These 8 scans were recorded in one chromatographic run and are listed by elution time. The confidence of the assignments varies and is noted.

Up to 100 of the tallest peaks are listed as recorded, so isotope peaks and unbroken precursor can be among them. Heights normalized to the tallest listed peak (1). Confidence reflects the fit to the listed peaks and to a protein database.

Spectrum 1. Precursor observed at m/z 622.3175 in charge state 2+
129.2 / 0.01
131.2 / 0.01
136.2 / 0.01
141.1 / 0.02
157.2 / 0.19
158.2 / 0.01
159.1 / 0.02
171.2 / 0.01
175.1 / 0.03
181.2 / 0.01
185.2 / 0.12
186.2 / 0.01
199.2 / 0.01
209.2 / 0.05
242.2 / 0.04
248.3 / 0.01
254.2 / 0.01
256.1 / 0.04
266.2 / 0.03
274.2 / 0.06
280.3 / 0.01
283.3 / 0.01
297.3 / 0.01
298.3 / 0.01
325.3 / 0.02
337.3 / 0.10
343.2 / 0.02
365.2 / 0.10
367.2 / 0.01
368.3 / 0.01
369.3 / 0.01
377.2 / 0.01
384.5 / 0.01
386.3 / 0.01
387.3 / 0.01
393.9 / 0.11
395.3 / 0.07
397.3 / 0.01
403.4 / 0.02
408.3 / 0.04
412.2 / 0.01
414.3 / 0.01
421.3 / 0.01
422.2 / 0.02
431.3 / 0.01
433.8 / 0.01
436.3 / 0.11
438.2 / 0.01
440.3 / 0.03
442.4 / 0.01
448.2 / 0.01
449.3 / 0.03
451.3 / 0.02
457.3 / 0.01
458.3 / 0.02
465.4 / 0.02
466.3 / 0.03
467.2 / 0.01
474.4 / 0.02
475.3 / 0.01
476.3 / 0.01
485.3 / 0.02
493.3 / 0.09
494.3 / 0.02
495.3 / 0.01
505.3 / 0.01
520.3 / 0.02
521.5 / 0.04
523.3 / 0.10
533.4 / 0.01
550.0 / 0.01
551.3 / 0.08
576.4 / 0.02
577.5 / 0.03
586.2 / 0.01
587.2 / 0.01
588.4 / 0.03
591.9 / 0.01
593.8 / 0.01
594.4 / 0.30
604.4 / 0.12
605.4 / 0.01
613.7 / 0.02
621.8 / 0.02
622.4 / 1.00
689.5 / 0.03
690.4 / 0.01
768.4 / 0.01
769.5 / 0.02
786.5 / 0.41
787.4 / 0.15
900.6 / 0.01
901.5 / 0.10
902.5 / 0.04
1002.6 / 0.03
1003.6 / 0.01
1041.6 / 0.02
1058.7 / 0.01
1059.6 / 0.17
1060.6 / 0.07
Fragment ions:
175.1 y1
274.2 y2
403.4 y3
474.4 y4
588.4 y5
689.5 y6
786.5 y7
393.9 y7^2
901.5 y8
1002.6 y9
1059.6 y10
185.2 b2
242.2 b3
343.2 b4
458.3 b5
256.1 y2-H2O
457.3 y4-NH3
768.4 y7-H2O
769.5 y7-NH3
521.5 y10-H2O^2
325.3 b4-H2O
440.3 b5-H2O
157.2 a2 or y1-H2O
690.4 y6 M+1
787.4 y7 M+1
902.5 y8 M+1
1003.6 y9 M+1
1060.6 y10 M+1
Likeliest peptide: ALGTN(+0.98)PTNAEVR
Estimated probability: 99%
Modifications: deamidation on N5; Intensity explained: 38%

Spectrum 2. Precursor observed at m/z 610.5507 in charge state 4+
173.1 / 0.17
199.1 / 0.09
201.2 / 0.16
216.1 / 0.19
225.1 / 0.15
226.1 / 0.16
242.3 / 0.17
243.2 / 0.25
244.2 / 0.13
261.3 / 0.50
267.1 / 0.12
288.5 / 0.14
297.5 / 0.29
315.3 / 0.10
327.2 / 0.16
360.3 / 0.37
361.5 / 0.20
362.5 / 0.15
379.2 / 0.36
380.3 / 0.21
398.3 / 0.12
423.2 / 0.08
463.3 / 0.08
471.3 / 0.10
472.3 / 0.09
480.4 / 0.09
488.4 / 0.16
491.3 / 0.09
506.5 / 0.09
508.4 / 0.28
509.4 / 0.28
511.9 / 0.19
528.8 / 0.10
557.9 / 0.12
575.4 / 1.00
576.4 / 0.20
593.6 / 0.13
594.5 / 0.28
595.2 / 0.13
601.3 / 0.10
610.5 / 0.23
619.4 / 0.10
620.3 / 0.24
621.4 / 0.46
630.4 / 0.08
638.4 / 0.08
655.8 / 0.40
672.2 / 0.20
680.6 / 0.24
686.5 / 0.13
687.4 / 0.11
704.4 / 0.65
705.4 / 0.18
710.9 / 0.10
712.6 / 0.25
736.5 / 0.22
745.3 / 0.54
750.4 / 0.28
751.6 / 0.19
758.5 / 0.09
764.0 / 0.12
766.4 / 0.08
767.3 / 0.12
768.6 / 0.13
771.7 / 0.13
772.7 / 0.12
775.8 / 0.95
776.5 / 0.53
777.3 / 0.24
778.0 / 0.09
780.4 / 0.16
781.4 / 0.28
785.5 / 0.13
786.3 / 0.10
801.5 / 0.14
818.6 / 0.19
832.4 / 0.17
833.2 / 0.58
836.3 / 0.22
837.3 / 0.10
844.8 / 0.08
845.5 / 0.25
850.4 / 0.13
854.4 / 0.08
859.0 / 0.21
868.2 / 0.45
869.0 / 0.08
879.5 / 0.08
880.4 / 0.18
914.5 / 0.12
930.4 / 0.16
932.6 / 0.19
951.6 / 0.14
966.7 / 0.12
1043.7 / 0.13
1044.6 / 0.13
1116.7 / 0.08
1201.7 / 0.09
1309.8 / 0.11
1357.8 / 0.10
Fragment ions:
261.3 y2
360.3 y3
488.4 y4
575.4 y5
704.4 y6
680.6 y12^2
745.3 y13^2
780.4 y14^2
242.3 b2
379.2 b3
508.4 b4
621.4 b5
750.4 b6
879.5 b7
832.4 b14^2
868.2 b15^2
932.6 b16^2
243.2 y2-H2O
471.3 y4-NH3
686.5 y6-H2O
758.5 y7-NH3
775.8 b13^2 or y20^3
576.4 y5 M+1
705.4 y6 M+1
Likeliest peptide: LQHELEEAEERADIAESQVNK selected as M+1
Estimated probability: 70%
Other possibilities: LQHELEEAEERADIAESQ(+0.98)VNK, 20%; something else, 10%

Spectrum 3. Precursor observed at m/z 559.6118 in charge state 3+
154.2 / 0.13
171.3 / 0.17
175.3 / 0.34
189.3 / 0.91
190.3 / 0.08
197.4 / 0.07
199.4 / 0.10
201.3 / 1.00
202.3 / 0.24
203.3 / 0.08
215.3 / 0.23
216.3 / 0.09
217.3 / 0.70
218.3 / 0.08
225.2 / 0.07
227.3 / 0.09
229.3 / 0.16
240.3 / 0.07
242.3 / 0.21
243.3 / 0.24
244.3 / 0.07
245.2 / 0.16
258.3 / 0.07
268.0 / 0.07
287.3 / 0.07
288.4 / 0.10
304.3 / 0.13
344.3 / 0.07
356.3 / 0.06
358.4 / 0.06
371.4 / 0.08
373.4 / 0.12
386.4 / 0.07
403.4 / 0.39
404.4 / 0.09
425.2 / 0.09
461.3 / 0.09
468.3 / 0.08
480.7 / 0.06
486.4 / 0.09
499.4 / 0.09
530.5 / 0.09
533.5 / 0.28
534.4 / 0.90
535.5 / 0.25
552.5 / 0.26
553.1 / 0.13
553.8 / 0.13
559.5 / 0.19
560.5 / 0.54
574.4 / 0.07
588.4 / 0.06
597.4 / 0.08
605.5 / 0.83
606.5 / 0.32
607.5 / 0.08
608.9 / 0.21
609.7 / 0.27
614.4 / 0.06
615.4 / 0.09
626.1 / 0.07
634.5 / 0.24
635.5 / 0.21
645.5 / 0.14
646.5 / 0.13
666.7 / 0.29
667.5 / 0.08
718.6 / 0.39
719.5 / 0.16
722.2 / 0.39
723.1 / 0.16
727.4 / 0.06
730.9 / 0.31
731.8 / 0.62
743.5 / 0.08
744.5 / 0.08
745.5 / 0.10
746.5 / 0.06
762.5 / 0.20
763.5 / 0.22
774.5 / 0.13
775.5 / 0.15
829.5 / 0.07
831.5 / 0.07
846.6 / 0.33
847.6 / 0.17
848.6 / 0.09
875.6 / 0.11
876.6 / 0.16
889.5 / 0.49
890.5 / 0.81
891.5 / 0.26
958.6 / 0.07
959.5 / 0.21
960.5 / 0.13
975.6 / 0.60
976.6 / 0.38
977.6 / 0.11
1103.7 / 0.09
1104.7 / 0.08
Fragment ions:
175.3 y1
304.3 y2
403.4 y3
534.4 y4
268.0 y4^2
605.5 y5
718.6 y6
846.6 y7
975.6 y8
1103.7 y9
552.5 y9^2
608.9 y10^2
666.7 y11^2
730.9 y12^2
217.3 b2
461.3 b4
574.4 b5
831.5 b7
959.5 b8
480.7 b8^2
287.3 y2-NH3
386.4 y3-NH3
588.4 y5-NH3
958.6 y8-NH3
189.3 a2
553.8 prec-H2O^3
404.4 y3 M+1
535.5 y4 M+1
606.5 y5 M+1
719.5 y6 M+1
847.6 y7 M+1
960.5 b8 M+1
976.6 y8 M+1
1104.7 y9 M+1
Likeliest peptide: SQ(+0.98)EDLKEQLAMVER
Estimated probability: 95%
Modifications: deamidation on Q2; Intensity explained: 45%

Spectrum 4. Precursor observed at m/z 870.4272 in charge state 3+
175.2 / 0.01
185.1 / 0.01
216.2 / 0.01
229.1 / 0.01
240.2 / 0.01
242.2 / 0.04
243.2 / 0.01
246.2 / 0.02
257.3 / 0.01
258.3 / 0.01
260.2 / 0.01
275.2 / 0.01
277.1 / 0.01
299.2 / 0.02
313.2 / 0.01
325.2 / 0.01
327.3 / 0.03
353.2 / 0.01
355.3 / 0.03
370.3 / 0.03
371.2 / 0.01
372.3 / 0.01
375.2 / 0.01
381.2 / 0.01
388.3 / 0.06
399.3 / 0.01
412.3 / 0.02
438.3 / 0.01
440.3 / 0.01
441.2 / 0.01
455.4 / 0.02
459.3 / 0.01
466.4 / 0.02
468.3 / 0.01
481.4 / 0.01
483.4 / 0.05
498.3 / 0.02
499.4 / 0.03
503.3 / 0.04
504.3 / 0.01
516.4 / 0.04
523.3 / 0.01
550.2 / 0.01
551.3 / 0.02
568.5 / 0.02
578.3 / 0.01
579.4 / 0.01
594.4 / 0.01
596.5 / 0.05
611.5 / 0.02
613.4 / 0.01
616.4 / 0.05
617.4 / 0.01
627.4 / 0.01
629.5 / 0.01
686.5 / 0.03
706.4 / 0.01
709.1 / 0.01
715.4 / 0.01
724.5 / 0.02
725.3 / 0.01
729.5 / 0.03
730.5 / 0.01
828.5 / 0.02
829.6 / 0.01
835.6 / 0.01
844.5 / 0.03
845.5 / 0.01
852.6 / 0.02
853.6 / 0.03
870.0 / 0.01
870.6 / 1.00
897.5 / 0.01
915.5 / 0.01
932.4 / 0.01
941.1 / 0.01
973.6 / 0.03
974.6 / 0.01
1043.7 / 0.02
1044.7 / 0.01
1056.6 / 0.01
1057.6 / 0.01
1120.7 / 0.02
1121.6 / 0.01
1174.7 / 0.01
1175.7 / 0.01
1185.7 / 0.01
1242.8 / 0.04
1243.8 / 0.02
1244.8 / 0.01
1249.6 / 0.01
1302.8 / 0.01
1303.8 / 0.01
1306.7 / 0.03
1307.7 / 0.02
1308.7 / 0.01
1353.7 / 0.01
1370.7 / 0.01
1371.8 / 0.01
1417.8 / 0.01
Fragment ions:
175.2 y1
246.2 y2
375.2 y3
503.3 y4
616.4 y5
729.5 y6
844.5 y7
973.6 y8
1120.7 y9
1249.6 y10
1306.7 y11
257.3 b2
370.3 b3
499.4 b4
715.4 b6
828.5 b7
915.5 b8
1043.7 b9
1174.7 b10
1302.8 b11
240.2 b2-NH3
481.4 b4-H2O
897.5 b8-H2O
371.2 b3 M+1
504.3 y4 M+1
617.4 y5 M+1
730.5 y6 M+1
829.6 b7 M+1
845.5 y7 M+1
974.6 y8 M+1
1044.7 b9 M+1
1121.6 y9 M+1
1175.7 b10 M+1
1303.8 b11 M+1
1307.7 y11 M+1
Likeliest peptide: KKLETDISQMQGEM(+15.99)EDILQEAR selected as M+1
Estimated probability: 85%
Other possibilities: something else, 15%
Modifications: oxidation on M14; Intensity explained: 23%

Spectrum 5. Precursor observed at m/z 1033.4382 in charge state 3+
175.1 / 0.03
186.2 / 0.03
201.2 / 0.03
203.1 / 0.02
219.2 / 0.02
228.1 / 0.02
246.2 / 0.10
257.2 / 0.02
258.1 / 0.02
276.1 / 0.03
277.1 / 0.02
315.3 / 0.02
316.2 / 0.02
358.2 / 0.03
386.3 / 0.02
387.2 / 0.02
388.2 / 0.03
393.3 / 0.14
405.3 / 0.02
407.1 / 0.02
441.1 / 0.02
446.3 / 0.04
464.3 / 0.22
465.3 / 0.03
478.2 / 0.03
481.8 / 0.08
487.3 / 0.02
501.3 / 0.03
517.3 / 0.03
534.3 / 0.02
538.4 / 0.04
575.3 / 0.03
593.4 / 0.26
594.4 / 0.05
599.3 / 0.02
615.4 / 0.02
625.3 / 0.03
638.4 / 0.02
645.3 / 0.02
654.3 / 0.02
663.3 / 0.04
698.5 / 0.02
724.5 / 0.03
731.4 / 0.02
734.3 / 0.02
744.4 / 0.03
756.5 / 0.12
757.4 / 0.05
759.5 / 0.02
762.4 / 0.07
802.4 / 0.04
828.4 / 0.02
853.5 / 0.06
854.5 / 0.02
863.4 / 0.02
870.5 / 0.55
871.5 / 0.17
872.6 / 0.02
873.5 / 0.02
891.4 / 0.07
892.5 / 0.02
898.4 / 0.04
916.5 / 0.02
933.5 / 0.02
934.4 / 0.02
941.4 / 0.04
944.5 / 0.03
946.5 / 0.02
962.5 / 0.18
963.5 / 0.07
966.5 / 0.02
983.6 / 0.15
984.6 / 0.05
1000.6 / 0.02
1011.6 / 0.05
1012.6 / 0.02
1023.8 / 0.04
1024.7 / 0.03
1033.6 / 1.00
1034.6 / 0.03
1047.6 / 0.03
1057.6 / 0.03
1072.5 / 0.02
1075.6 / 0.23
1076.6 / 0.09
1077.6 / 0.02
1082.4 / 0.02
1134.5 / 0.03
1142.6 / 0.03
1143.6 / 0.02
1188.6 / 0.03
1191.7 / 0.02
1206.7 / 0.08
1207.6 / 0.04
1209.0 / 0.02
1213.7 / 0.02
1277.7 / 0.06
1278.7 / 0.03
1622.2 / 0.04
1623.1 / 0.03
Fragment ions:
246.2 y2
393.3 y3
464.3 y4
593.4 y5
756.5 y6
870.5 y7
983.6 y8
1134.5 y9
1191.7 y10
405.3 b3
534.3 b4
663.3 b5
762.4 b6
891.4 b7
962.5 b8
481.8 b8^2
1075.6 b9
1206.7 b10
1277.7 b11
853.5 y7-NH3
966.5 y8-NH3
388.2 b3-NH3
517.3 b4-NH3
645.3 b5-H2O
744.4 b6-H2O
873.5 b7-H2O
944.5 b8-H2O
1057.6 b9-H2O
1188.6 b10-H2O
1047.6 a9
465.3 y4 M+1
594.4 y5 M+1
757.4 y6 M+1
854.5 y7-NH3 M+1
871.5 y7 M+1
892.5 b7 M+1
963.5 b8 M+1
984.6 y8 M+1
1076.6 b9 M+1
1207.6 b10 M+1
1278.7 b11 M+1
Likeliest peptide: M(+15.99)KEEEVEALMAGQEDSNGC(+47.98)INYEAFVK
Estimated probability: 85%
Other possibilities: something else, 15%
Modifications: oxidation on M1 and trioxidation on C19; Intensity explained: 58%

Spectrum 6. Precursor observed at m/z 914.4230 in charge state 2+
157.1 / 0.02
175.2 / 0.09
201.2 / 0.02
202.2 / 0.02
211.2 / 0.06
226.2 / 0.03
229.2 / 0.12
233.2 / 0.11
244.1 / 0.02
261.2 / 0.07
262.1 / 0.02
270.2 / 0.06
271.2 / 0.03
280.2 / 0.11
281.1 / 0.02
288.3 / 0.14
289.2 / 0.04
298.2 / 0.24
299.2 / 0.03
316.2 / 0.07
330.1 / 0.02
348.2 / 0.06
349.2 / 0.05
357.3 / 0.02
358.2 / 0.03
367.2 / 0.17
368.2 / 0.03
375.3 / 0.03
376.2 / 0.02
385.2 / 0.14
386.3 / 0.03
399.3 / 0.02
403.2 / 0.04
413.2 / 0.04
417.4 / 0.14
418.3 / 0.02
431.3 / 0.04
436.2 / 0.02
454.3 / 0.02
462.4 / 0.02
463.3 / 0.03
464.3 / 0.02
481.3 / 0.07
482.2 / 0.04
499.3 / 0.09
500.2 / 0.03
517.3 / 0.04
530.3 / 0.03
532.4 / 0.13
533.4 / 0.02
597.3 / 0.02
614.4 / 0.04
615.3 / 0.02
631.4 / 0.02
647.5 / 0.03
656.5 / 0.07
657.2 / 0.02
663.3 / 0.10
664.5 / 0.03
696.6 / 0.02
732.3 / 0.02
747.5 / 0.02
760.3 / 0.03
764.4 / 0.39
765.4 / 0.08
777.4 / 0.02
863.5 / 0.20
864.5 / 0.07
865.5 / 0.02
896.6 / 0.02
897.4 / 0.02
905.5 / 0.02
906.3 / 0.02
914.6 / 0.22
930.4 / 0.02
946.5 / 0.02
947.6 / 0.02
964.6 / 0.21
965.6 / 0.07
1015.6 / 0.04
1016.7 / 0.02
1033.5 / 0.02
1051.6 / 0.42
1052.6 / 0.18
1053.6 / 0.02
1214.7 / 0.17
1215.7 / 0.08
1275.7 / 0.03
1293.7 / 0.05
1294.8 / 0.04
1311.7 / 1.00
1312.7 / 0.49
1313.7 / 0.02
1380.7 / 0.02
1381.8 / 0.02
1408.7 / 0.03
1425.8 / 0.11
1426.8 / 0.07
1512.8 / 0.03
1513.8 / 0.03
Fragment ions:
175.2 y1
417.4 y3
532.4 y4
663.3 y5
764.4 y6
863.5 y7
964.6 y8
1051.6 y9
1214.7 y10
1311.7 y11
656.5 y11^2
1425.8 y12
1512.8 y13
229.2 b2
316.2 b3
403.2 b4
517.3 b5
614.4 b6
777.4 b7
864.5 b8
157.1 y1-H2O
270.2 y2-H2O
946.5 y8-H2O
1033.5 y9-H2O
1293.7 y11-H2O
1408.7 y12-NH3
211.2 b2-H2O
298.2 b3-H2O
385.2 b4-H2O
499.3 b5-H2O
760.3 b7-NH3
201.2 a2
375.3 a4
288.3 y2 or a3
386.3 b4-H2O M+1
418.3 y3 M+1
533.4 y4 M+1
615.3 b6 M+1
664.5 y5 M+1
765.4 y6 M+1
865.5 b8 M+1
1052.6 y9 M+1
1215.7 y10 M+1
1294.8 y11-H2O M+1
1312.7 y11 M+1
1426.8 y12 M+1
1513.8 y13 M+1
Likeliest peptide: (+27.99)-ISSSNPYSTVTMDELR
Estimated probability: 80%
Other possibilities: IS(+27.99)SSNPYSTVTMDELR, 5%; something else, 15%

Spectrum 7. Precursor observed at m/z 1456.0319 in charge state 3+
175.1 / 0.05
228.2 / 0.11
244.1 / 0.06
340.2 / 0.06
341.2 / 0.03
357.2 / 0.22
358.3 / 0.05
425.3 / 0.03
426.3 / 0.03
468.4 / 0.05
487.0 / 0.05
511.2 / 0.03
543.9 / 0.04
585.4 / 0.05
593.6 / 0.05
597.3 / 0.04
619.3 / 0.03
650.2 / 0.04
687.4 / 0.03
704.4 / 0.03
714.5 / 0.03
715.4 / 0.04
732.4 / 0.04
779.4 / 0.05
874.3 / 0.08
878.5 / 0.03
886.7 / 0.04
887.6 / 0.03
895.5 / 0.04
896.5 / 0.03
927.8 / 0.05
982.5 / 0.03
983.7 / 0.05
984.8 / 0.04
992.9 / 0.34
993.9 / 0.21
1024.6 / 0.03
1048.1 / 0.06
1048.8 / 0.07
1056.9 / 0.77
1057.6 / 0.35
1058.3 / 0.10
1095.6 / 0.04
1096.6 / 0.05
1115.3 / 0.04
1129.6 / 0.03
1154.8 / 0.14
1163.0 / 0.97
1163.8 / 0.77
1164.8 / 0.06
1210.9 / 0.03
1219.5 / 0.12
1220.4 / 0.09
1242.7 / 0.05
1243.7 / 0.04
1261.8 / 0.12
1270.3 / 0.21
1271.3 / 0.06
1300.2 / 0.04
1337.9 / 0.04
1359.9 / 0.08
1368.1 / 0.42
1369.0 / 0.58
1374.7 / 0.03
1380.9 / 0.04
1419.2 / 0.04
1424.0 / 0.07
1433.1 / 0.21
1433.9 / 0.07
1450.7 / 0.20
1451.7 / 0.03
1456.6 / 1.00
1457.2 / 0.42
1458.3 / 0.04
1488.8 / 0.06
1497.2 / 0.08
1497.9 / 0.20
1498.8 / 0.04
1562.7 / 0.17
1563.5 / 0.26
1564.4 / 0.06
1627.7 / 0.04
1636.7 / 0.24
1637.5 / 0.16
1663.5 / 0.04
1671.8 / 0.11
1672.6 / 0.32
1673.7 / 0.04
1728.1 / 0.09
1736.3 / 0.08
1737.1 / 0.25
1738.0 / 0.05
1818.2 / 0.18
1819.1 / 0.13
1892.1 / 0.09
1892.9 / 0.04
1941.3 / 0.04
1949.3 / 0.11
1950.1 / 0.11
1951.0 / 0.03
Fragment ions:
175.1 y1
468.4 y3
597.3 y4
779.4 y12^2
1056.9 y17^2
1163.0 y19^2
1219.5 y20^2
1270.3 y21^2
1368.1 y23^2
1433.1 y24^2
1497.2 y25^2
1562.7 y26^2
1636.7 y27^2
1671.8 y28^2
1736.3 y29^2
1818.2 y30^2
1949.3 y32^2
228.2 b2
357.2 b3
585.4 b5
732.4 b6
895.5 b7
1024.6 b8
1095.6 b9
1242.7 b10
874.3 y22-H2O^3
340.2 b3-NH3
704.4 a6
358.3 b3 M+1
1243.7 b10 M+1
Likeliest peptide: LNEIDFYEAFMEEPVTIPDKPNSEEEIVN(+0.98)FVEEHRR
Estimated probability: 65%
Other possibilities: LNEIDFYEAFMEEPVTIPDKPN(+0.98)SEEEIVNFVEEHRR, 15%; something else, 20%

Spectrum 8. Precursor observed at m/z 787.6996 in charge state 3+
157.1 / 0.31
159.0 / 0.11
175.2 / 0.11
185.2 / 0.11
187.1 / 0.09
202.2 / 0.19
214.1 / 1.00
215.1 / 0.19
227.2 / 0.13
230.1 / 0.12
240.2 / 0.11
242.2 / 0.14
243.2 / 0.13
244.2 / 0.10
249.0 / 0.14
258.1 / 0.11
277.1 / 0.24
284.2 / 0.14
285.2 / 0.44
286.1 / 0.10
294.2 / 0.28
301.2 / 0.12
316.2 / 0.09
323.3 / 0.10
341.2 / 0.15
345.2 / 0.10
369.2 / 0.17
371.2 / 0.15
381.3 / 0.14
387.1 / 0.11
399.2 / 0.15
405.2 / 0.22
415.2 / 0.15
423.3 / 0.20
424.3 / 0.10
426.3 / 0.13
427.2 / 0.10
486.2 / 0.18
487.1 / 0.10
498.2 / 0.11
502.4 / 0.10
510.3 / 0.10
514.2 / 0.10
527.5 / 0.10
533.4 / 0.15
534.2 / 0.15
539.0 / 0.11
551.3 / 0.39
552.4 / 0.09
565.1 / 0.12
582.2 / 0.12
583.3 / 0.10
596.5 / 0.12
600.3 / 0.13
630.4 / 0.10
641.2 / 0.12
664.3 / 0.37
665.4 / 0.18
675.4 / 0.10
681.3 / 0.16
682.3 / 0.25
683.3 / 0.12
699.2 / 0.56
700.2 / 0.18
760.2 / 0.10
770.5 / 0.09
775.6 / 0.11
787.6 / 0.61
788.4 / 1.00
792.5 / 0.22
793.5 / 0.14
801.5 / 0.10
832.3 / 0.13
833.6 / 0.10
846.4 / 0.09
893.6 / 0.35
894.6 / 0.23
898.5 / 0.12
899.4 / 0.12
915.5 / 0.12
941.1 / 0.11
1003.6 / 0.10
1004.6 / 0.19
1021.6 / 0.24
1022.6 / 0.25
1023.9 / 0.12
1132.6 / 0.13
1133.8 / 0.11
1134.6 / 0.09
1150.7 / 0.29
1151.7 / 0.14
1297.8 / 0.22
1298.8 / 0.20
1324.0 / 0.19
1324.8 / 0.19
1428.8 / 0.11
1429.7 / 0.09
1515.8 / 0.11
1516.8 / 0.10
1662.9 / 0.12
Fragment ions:
294.2 y2
423.3 y3
551.3 y4
664.3 y5
792.5 y6
893.6 y7
1021.6 y8
1150.7 y9
1297.8 y10
1428.8 y11
1515.8 y12
1662.9 y13
157.1 b2
214.1 b3
285.2 b4
399.2 b5
486.2 b6
600.3 b7
699.2 b8
846.4 b9
405.2 y3-H2O
1003.6 y8-H2O
1132.6 y9-H2O
582.2 b7-H2O
681.3 b8-H2O
682.3 b8-NH3
371.2 a5
552.4 y4 M+1
665.4 y5 M+1
683.3 b8-NH3 M+1
700.2 b8 M+1
793.5 y6 M+1
894.6 y7 M+1
1133.8 y9-H2O M+1
1151.7 y9 M+1
1298.8 y10 M+1
1429.7 y11 M+1
1516.8 y12 M+1
Likeliest peptide: (+27.99)-AGGANSNVFSMFEQTQIQEFK
Estimated probability: 90%
Modifications: formylation on the N-terminus; Intensity explained: 48%

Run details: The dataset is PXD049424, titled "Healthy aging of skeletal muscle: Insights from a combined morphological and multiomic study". Source organism: Homo sapiens. Label-free proteomic profiling of healthy human skeletal muscle biopsies from two groups, to describe molecular differences in muscle under physiological conditions. The proteomes of the two groups were compared as part of a combined morphological, transcriptomic and proteomic study. Experimental condition: material: skeletal muscle biopsy; clinical group: healthy (no neuromuscular disorder); extract: whole tissue protein lysate, tryptic digest. For digestion, trypsin was used. Instrument: Orbitrap Fusion Lumos, HCD. Expect fragment mass errors of up to 0.5 m/z.